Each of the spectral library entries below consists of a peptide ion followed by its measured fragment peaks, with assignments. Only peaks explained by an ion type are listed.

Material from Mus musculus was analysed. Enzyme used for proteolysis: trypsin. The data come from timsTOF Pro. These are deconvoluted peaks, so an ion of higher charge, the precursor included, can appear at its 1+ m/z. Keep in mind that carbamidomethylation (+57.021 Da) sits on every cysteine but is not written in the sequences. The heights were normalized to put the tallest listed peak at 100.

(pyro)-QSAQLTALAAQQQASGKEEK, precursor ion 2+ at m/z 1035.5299
398.172 4 b4
405.192 2 y3
511.246 5 b5
594.284 4 b6-18
612.292 6 b6
665.319 15 b7-18
677.347 5 y6
683.336 5 b7
748.373 2 y7
779.401 1 b8-17
796.421 4 b8
836.935 2 y16^2+
867.467 2 b9
876.445 2 y8
1004.505 3 y9
1026.505 1 precursor-18^2+
1132.561 1 y10
1186.586 1 y11-17
1203.594 6 y11
1274.645 3 y12
1387.739 2 y13
2070.052 100 precursor
Certainty: 0.99

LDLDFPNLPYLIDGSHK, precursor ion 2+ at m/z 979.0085
344.142 3 int. DLD
376.183 4 int. LDF
428.219 5 y4
457.228 12 b4
491.211 11 int. DLDF
543.249 5 y5
576.297 10 a5
604.296 14 b5
656.332 4 y6
677.361 10 y12^2+
769.415 7 y7
815.393 6 b7
928.475 7 b8
1029.535 31 y9
1353.716 19 y12
1500.779 10 y13
1615.807 3 y14
1956.998 100 precursor
Certainty: 0.99